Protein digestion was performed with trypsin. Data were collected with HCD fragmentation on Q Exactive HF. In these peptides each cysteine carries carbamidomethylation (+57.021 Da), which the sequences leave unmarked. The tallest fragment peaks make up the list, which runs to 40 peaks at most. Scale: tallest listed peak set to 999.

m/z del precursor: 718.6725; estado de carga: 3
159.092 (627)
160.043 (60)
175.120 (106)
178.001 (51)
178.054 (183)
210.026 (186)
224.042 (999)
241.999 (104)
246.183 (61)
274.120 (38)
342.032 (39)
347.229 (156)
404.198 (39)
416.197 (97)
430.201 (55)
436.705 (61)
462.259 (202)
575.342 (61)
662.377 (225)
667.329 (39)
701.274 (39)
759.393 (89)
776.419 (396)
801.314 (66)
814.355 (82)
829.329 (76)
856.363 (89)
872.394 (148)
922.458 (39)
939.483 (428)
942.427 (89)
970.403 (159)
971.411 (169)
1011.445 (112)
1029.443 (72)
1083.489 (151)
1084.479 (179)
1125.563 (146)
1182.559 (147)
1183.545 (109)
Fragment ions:
ion	m/z
y2 +VK	246.183
y3 +T	347.229
y4 +D	462.259
y5 +I	575.342
y6 +S	662.377
y7 +N	776.419
y8 +Y	939.483
y9 +W	1125.563
b5	667.329
b6 +M(+15.99)	814.355
b7 +Q	942.427
b8 +S	1029.443
y7-NH3	759.393
y8-NH3	922.458
b8-H2O	1011.445
internal-SW	274.120
internal-PHW(+31.99)TM(+15.99)	701.274
internal-PHW(+31.99)TM(+15.99)Q	829.329
imm. W	159.092
Interpretation: IPHW(+31.99)TM(+15.99)QSWYNSIDTVK
Chance of being right: 80%
Other contenders: another sequence or form, 20%